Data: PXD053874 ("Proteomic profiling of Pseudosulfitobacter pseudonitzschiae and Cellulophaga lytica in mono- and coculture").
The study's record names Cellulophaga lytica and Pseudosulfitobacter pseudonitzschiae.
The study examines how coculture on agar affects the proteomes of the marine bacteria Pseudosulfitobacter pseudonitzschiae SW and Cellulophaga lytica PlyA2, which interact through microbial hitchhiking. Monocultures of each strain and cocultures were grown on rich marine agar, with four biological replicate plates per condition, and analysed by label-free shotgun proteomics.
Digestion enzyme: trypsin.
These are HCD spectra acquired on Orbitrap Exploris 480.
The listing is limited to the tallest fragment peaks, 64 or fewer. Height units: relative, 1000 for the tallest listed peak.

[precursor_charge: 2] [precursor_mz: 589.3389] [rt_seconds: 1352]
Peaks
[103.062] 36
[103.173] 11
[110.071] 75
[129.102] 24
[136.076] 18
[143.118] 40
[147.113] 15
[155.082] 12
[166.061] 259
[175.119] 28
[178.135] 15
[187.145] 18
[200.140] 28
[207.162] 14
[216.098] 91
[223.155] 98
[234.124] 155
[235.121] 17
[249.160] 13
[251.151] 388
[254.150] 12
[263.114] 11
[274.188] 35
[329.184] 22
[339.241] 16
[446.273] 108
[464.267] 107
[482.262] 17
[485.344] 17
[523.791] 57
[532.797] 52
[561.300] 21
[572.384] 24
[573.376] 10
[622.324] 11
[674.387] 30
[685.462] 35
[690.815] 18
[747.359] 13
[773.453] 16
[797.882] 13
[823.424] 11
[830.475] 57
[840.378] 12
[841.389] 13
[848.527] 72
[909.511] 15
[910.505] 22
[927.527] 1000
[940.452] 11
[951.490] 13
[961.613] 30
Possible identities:
1. IHPGVLDGTLR 0.99
Modifications: none
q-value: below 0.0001
Protein match: DUF177 domain-containing protein (Celly_1270, F0RGR9)
Protein positions: 131-141
Measured neutral mass: 1176.663 Da
Peak assignments: 110.071 -> immonium H | 155.082 -> int. PG | 175.119 -> y1 | 223.155 -> a2 | 235.121 -> int. HP | 251.151 -> b2 | 254.150 -> int. PGV | 329.184 -> y6-NH3++ | 446.273 -> y4 | 464.267 -> y9++ | 482.262 -> int. PGVLD | 523.791 -> y10-H2O++ | 532.797 -> y10++ | 561.300 -> y5 | 674.387 -> y6 | 773.453 -> y7 | 830.475 -> y8 | 909.511 -> y9-H2O | 910.505 -> y9-NH3 | 927.527 -> y9